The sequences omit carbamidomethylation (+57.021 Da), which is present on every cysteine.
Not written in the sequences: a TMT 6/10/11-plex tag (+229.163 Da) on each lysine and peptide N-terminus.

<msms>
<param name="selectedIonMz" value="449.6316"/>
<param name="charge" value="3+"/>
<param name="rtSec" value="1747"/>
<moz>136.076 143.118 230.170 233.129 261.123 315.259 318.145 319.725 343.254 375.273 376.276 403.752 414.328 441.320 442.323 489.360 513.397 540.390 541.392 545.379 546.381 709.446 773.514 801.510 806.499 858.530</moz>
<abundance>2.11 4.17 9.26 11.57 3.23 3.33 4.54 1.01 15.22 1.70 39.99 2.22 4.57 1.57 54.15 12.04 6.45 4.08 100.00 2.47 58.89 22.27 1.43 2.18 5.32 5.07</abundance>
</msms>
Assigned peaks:
m/z 136.076: Y immonium
m/z 230.170: tag ion
m/z 233.129: PY-CO internal
m/z 261.123: PY internal
m/z 315.259: a(1)
m/z 318.145: PYG internal
m/z 343.254: b(1)
m/z 376.276: y(1)
m/z 403.752: y(5)++
m/z 414.328: a(2)
m/z 442.323: b(2)
m/z 489.360: y(2)
m/z 513.397: a(3)
m/z 541.392: b(3)
m/z 546.381: y(3)
m/z 709.446: y(4)
m/z 773.514: a(5)
m/z 801.510: b(5)
m/z 806.499: y(5)
m/z 858.530: b(6)
Peptide call: LVVPYGLK, probability 0.99
Formula: C60[13C]8H113N11[15N]2O14; Calculated mass: 1345.8739 Da; Precursor error: -0.7 ppm; Share of listed intensity explained: 96%; Bond coverage: 7 of 7; From protein: Calcium-binding tyrosine phosphorylation-regulated protein (CABYR, O75952); Residues: 8-15; Organism: Homo sapiens; Stretches of unproven order: none

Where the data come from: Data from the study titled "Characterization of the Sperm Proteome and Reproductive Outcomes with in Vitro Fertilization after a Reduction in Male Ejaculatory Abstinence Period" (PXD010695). Species sampled: Homo sapiens. Experimental condition: material: sperm from semen; clinical group: normal. Proteolytic enzyme: trypsin. The peptide ions were fragmented by HCD; the mass spectrometer was Orbitrap Fusion.